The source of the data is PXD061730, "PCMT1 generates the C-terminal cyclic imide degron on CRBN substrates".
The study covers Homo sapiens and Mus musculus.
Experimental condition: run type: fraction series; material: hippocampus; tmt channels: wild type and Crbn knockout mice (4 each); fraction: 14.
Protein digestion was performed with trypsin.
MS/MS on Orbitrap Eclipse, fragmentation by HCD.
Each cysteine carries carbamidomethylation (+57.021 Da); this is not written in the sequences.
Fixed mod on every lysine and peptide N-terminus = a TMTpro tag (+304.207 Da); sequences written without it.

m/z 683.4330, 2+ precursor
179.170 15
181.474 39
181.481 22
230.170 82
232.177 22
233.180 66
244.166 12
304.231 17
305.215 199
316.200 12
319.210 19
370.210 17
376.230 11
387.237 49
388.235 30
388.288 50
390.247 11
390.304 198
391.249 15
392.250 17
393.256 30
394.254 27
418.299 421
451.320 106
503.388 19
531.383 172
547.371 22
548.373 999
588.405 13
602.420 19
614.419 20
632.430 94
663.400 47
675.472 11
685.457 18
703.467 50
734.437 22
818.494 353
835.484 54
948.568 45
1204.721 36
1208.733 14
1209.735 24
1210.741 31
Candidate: IITADPK, 80%; or LLTADPK, 20%
Matched peaks, assuming the first: [(305.215, "whole tag"), (390.304, "a1"), (418.299, "b1"), (451.320, "y1"), (503.388, "a2"), (531.383, "b2"), (548.373, "y2"), (614.419, "b3-H2O"), (632.430, "b3"), (663.400, "y3"), (675.472, "a4"), (685.457, "b4-H2O"), (703.467, "b4"), (734.437, "y4"), (818.494, "b5"), (835.484, "y5"), (948.568, "y6")]